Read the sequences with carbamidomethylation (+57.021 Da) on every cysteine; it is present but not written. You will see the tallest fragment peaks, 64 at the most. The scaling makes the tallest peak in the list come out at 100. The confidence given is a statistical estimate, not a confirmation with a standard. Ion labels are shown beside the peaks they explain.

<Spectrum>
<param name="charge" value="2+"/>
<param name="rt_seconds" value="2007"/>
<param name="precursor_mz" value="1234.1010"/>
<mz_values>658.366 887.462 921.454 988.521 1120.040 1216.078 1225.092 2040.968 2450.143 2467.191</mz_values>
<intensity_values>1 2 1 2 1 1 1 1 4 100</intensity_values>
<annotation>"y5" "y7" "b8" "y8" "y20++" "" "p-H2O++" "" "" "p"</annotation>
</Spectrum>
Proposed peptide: EVQAFAQFGSDLDATTQQQLNR
Est. probability: 60%

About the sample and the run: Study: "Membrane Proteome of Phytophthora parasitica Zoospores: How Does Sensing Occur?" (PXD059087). Sample species: Phytophthora nicotianae. Sample conditions: material: zoospore cell body membrane fraction; time: zoospore stage; medium: V8 liquid medium, then 2% water agar for 7 days, zoospores released in water; extract: membrane-enriched (Mem-PER), SDS-PAGE gel band in-gel tryptic digest. Proteolysis was carried out with trypsin. Instrument | timsTOF Pro.